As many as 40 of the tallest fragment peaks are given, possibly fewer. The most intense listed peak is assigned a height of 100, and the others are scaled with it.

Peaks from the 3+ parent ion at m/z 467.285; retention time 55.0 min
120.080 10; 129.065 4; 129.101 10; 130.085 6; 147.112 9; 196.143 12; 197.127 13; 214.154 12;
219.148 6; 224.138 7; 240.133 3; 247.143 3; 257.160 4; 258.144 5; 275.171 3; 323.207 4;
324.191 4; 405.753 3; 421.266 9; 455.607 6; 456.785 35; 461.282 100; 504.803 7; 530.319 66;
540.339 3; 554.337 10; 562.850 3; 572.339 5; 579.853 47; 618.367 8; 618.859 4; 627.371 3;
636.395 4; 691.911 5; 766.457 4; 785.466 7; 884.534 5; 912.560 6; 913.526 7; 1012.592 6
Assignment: QIVFALRPTVQK
Confidence: very high
Explained intensity: 81%
Bonds covered: 8 of 11
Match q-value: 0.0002
From protein: Proteophosphoglycan ppg4 (FGENESH: predicted gene_6.415, A0A0K3CGD1)
Location: 334-345
Taxon: Rhodotorula toruloides
Stretches of unproven order: L6-R7, P8-V10
Matched peaks:
120.080 10 = imm. F; 129.065 4 = none; 129.101 10 = y1-H2O; 130.085 6 = y1-NH3; 147.112 9 = y1; 196.143 12 = none; 197.127 13 = none; 214.154 12 = a2;
219.148 6 = int. VF-CO; 224.138 7 = b2-H2O; 240.133 3 = none; 247.143 3 = int. VF; 257.160 4 = y2-H2O; 258.144 5 = y2-NH3; 275.171 3 = y2; 323.207 4 = b3-H2O;
324.191 4 = b3-NH3; 405.753 3 = b7-H2O^2; 421.266 9 = y7^2; 455.607 6 = none; 456.785 35 = y8^2; 461.282 100 = p-H2O^3; 504.803 7 = b9-H2O^2; 530.319 66 = y9^2;
540.339 3 = none; 554.337 10 = none; 562.850 3 = none; 572.339 5 = y5; 579.853 47 = y10^2; 618.367 8 = b11-H2O^2; 618.859 4 = b11-NH3^2; 627.371 3 = b11^2;
636.395 4 = y11^2; 691.911 5 = none; 766.457 4 = none; 785.466 7 = none; 884.534 5 = none; 912.560 6 = y8; 913.526 7 = none; 1012.592 6 = none

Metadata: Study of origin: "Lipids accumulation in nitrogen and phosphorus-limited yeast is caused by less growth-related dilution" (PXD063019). Species listed for the study: Yarrowia lipolytica and Rhodotorula toruloides. Sample conditions: strain: IFO0880; material: cells; method: label-free data-dependent acquisition, Orbitrap Fusion Lumos. The protein sample was treated with trypsin for digestion. Dissociation method: HCD.